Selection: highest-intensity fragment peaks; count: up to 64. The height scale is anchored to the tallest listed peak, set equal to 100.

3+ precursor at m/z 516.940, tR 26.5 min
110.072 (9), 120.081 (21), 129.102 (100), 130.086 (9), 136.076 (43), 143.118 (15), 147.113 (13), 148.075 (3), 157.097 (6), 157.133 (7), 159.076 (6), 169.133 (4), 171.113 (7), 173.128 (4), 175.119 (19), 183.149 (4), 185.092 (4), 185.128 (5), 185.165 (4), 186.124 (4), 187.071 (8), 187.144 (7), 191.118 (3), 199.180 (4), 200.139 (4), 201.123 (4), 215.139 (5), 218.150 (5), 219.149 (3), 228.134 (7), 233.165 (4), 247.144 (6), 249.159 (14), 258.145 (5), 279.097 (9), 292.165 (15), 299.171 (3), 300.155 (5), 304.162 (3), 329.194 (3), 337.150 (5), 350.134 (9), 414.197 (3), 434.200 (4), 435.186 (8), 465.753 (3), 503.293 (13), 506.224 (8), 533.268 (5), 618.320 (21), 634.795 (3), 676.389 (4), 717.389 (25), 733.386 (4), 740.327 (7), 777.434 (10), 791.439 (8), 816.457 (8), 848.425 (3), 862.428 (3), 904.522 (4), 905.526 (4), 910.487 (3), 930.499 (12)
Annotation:
y1: 175.119
y2: 304.162
y4: 503.293
y5: 618.320
y6: 717.389
y7: 816.457
y8: 930.499
y8 2+: 465.753
b1: 157.097
b3: 435.186
b4: 506.224
a1: 129.102
a2: 292.165
int AL-CO: 157.133
int DA-CO: 159.076
int AL: 185.128
int DA: 187.071
int AK: 200.139
int LN: 228.134
int KE: 258.145
int YD: 279.097
int ALN: 299.171
int DAL: 300.155
int YDA: 350.134
int DALN: 414.197
imm. Y: 136.076
Putative peptide: (+57.02)-VYDALNVVDAKER
Conf.: probable, 90%
Modified residues: carbamidomethylation on the N-terminus; Molecular formula: C67H109N19O23; Monoisotopic mass: 1547.7944 Da; Share of listed intensity explained: 61%; Backbone bonds with an ion: 10 of 12; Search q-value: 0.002; Source protein: ATP synthase subunit beta (atpD, B6EHG4); Location: 26-38; Observed mass: 1547.798 Da; Order taken from the database: Y2-D3, A10-K11

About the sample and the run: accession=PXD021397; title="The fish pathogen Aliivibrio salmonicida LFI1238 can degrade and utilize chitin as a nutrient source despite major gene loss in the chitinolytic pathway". Species of origin: Aliivibrio salmonicida LFI1238. Sample details: strain: LFI1238; medium: minimal medium with 1% beta-chitin as sole carbon source; time: mid-exponential phase. Proteolytic enzyme: trypsin. The mass spectrometer used was Q Exactive, with HCD as the fragmentation method.